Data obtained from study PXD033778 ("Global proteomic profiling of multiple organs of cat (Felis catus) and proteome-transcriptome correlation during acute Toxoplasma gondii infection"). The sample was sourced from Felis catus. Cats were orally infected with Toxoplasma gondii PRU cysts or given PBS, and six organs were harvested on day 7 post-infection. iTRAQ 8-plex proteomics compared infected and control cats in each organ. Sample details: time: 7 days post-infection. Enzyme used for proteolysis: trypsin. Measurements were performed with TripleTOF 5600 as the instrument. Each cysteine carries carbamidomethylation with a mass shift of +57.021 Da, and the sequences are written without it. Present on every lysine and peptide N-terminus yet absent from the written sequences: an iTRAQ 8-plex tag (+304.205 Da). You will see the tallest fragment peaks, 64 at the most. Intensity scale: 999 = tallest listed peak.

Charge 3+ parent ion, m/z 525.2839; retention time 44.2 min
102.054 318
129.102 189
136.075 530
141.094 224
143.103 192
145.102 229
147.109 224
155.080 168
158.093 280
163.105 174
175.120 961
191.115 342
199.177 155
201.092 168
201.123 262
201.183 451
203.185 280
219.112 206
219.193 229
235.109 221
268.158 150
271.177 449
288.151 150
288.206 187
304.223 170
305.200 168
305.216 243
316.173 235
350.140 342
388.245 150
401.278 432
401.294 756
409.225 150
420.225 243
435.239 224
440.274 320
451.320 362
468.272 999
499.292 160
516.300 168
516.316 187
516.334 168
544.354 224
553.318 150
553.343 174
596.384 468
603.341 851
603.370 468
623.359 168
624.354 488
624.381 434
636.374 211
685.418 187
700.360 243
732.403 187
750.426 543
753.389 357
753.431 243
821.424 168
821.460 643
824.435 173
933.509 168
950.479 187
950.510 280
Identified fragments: b1 (468.272), y1 (175.120), y5 (603.341), y3 (401.294), y7 (821.460), y6 (750.426), immonium Y (136.075), b3 (624.354), y2-NH3 (271.177), a1 (440.274), immonium E (102.054), y1-NH3 (158.093), whole tag (305.216), int(FS) (235.109), int(AF) (219.112), y2 (288.206), y4 (516.316), y6-H2O (732.403), y8 (950.479), b5 (824.435), y4-NH3 (499.292)
Sequence: YGVEAFSDILR
Certainty: confident, 99%
Formula: C65[13C]7H112N17[15N]O21; Theoretical neutral mass: 1572.8455 Da; Matched intensity: 46%; Protein match: Hydroxysteroid 17-beta dehydrogenase 6 (HSD17B6, A0ABI7X751); Taxon: Felis catus; Precursor neutral mass: 1572.830 Da; Residues the ladder does not order: G2-V3